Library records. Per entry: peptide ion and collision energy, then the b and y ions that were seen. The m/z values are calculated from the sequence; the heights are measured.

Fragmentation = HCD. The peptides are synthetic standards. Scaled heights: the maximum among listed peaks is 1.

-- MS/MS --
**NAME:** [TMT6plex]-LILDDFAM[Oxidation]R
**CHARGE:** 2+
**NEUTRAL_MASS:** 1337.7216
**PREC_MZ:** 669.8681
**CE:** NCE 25
| Mass | height | ion |
| ----- | ----- | ----- |
| 175.12 | 0.19 | y_1 |
| 343.25 | 0.44 | b_1 |
| 456.34 | 0.27 | b_2 |
| 540.26 | 0.84 | y_4 |
| 569.42 | 0.11 | b_3 |
| 655.29 | 0.53 | y_5 |
| 684.45 | 0.82 | b_4 |
| 770.31 | 0.06 | y_6 |
| 799.48 | 1.00 | b_5 |
| 883.40 | 0.12 | y_7 |
| 946.54 | 0.08 | b_6 |
| 996.48 | 0.15 | y_8 |
| 1017.58 | 0.12 | b_7 |
| 1164.62 | 0.07 | b_8 |

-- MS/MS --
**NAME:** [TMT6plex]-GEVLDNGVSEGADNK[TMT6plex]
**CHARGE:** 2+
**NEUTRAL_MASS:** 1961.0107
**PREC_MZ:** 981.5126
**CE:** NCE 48
| Mass | height | ion |
| ----- | ----- | ----- |
| 287.19 | 0.25 | b_1 |
| 376.28 | 0.12 | y_1 |
| 416.23 | 1.00 | b_2 |
| 490.32 | 0.19 | y_2 |
| 515.30 | 0.31 | b_3 |
| 605.35 | 0.03 | y_3 |
| 628.39 | 0.09 | b_4 |
| 676.38 | 0.02 | y_4 |
| 733.40 | 0.02 | y_5 |
| 743.41 | 0.24 | b_5 |
| 857.46 | 0.06 | b_6 |
| 862.45 | 0.01 | y_6 |
| 914.48 | 0.07 | b_7 |
| 949.48 | 0.01 | y_7 |
| 1013.55 | 0.01 | b_8 |

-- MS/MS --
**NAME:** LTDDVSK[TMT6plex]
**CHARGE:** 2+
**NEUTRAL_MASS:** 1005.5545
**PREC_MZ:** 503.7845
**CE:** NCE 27
| Mass | height | ion |
| ----- | ----- | ----- |
| 215.14 | 0.24 | b_2 |
| 330.17 | 0.05 | b_3 |
| 376.28 | 0.19 | y_1 |
| 445.19 | 0.17 | b_4 |
| 447.24 | 0.06 | y_6(2+) |
| 463.31 | 1.00 | y_2 |
| 544.26 | 0.10 | b_5 |
| 562.38 | 0.21 | y_3 |
| 631.29 | 0.02 | b_6 |
| 677.40 | 0.16 | y_4 |
| 792.43 | 0.42 | y_5 |
| 893.48 | 0.05 | y_6 |